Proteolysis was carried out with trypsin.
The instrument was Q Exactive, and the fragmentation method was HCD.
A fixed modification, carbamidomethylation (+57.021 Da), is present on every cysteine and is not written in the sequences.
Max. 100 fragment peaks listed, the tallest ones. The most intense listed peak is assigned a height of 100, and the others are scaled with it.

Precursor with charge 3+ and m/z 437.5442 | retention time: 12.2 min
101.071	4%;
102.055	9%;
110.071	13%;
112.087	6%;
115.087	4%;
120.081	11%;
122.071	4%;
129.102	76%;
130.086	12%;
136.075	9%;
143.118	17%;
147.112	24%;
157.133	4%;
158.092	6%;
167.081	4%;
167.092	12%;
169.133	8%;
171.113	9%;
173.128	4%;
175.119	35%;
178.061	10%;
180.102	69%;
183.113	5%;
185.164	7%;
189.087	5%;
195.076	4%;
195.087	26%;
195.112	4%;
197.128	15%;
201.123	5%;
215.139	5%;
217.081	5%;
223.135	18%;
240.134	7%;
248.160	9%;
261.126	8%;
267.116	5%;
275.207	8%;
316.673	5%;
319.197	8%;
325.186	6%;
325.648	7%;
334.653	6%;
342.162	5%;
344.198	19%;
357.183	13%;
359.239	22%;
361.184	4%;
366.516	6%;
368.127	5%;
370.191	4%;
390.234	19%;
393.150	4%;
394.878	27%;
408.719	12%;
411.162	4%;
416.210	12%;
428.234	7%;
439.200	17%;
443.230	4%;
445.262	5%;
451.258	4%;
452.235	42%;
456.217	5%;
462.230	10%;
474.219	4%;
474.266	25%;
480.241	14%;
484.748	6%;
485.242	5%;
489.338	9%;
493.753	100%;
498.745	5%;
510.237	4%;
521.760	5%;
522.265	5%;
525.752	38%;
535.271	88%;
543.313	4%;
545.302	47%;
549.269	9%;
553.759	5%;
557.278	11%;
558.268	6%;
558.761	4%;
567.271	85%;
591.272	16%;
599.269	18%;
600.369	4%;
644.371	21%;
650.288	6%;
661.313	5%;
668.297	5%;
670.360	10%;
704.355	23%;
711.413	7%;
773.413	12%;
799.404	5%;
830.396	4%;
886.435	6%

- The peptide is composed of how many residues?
  Residues: 10.

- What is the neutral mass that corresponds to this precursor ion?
  1309.611 Da = 3 × (m/z − 1.00728).

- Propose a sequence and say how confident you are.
  LM(ox)M(ox)SELENRR (confidence 99%)

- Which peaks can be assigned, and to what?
  102.055 imm(E); 112.087 imm(R-NH3); 158.092 y1-NH3; 175.119 y1; 197.128 b2-CH4SO; 223.135 y3^2; 261.126 b2; 344.198 y5^2; 408.719 y6^2; 416.210 parent-CH4SO^3; 428.234 y3-NH3; 443.230 y7-H2O^2; 445.262 y3; 452.235 y7^2; 493.753 y8-CH4SO^2; 525.752 y8^2; 557.278 y4-NH3; 567.271 y9-CH4SO^2; 599.269 y9^2; 670.360 y5-NH3; 799.404 y6-NH3; 886.435 y7-NH3

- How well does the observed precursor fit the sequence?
  Calculated m/z: 437.5446; error: -0.8 ppm.

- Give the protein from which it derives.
  Adenylate kinase 4, mitochondrial (AK4, P27144), residues 72 to 81.

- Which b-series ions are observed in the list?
  b2.